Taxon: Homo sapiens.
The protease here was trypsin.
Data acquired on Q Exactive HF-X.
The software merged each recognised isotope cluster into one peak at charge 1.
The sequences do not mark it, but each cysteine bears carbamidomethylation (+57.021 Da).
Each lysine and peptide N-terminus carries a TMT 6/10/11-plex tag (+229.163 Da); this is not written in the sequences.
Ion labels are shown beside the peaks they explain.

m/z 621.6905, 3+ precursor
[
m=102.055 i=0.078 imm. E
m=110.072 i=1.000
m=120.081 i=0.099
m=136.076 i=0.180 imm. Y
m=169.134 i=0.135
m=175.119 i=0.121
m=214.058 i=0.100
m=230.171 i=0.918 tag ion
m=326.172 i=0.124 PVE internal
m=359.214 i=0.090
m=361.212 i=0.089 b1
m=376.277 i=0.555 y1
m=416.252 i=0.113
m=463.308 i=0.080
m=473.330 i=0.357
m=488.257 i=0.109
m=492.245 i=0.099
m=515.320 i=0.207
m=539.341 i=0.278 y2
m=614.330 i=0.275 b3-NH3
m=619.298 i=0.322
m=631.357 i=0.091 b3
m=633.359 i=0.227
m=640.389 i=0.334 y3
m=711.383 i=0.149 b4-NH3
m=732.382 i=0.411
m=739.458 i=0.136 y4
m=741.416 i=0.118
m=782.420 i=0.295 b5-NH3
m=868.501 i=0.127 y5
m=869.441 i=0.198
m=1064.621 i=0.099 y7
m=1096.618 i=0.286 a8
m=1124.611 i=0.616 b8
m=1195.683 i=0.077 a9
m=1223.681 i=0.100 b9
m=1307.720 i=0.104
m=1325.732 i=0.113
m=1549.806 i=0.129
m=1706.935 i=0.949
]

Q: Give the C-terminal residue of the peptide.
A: It is lysine (K).

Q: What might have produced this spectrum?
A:
  MNRPAPVEVTYK	high

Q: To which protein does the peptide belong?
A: Protein tyrosine phosphatase type IVA 1 (PTP4A1, Q93096), residues 4 to 15.

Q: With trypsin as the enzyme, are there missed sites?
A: Missed cleavages: none.